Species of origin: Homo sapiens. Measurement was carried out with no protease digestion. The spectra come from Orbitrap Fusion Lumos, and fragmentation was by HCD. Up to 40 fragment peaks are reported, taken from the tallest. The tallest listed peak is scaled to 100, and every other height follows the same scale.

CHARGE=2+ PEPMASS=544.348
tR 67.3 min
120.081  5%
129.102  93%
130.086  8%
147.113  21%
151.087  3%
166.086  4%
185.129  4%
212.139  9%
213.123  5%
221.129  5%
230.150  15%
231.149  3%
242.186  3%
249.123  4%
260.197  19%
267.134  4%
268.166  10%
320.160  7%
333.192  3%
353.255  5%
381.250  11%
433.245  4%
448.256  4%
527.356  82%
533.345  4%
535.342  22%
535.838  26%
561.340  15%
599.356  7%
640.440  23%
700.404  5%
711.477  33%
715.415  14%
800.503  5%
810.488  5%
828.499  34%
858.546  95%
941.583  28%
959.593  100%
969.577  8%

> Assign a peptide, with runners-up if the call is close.
KTFALPGIIK (confident, 99%)

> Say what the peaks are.
959.593,y9
858.546,y8
129.102,y1-H2O
527.356,y5
828.499,b8
711.477,y7
941.583,b9
535.838,precursor-NH3++
640.440,y6
535.342,precursor-H2O++
147.113,y1
260.197,y2
561.340,b5
230.150,b2
715.415,b7
381.250,internal LPGI
268.166,internal LPG
212.139,b2-H2O
130.086,y1-NH3
320.160,internal TFA
800.503,a8
810.488,b8-H2O
221.129,internal TF-CO
213.123,b2-NH3
120.081,immonium F
185.129,internal AL
448.256,b4
249.123,internal TF
433.245,internal TFAL
533.345,a5
242.186,y2-H2O

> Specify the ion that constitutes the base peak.
Ion: y9. m/z: 959.593. Corresponds to the last 9 residues (TFALPGIIK), charge 1+.

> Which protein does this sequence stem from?
F-BAR domain only protein 2 (FCHO2, Q0JRZ9), residues 288 to 297.

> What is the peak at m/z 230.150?
The peak at m/z 230.150 is the ion b2, which here means the first 2 residues (KT), charge 1+.